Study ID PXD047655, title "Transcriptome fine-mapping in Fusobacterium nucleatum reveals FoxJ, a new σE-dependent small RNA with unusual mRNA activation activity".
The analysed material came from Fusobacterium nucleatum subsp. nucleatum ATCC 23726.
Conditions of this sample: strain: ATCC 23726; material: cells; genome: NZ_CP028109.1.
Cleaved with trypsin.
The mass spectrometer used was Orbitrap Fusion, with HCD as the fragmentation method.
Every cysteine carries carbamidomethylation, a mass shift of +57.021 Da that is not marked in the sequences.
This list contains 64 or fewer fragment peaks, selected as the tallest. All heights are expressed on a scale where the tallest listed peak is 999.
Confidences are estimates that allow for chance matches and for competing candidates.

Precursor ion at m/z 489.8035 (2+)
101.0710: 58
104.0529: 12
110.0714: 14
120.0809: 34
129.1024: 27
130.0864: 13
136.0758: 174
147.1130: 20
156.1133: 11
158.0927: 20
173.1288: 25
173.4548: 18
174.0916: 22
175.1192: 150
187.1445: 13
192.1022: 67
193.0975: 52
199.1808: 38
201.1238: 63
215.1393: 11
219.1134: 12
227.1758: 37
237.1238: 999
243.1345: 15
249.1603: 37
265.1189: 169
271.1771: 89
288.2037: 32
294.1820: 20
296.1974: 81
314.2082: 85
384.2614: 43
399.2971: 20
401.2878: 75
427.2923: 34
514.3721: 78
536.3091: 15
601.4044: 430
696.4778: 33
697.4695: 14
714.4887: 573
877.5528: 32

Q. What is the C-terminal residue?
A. That is arginine (R).

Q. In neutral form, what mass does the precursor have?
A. 977.592 Da [(m/z − 1.00728) × 2].

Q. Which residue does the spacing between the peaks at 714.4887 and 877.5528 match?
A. A gap of 163.0641 fits tyrosine (Y), residue mass 163.0633.

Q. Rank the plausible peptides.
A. TYLSIIIR
Assignment confidence: near certain, 99%
Could also be: nothing close

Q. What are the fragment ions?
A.
mz,ion
136.0758,imm(Y)
158.0927,y1-NH3
173.1288,internal-LS-CO
175.1192,y1
199.1808,internal-II-CO
201.1238,internal-LS
227.1758,internal-II
237.1238,a2
265.1189,b2
271.1771,y2-NH3
288.2037,y2
296.1974,internal-LSI-H2O
314.2082,internal-LSI
384.2614,y3-NH3
401.2878,y3
427.2923,internal-LSII
514.3721,y4
601.4044,y5
696.4778,y6-H2O
714.4887,y6
877.5528,y7

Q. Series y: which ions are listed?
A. y1, y2, y3, y4, y5, y6 and y7.

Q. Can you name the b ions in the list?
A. b2.

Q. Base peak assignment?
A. Assignment for m/z 237.1238: a2, i.e. the first 2 residues (TY), charge 1+, minus CO.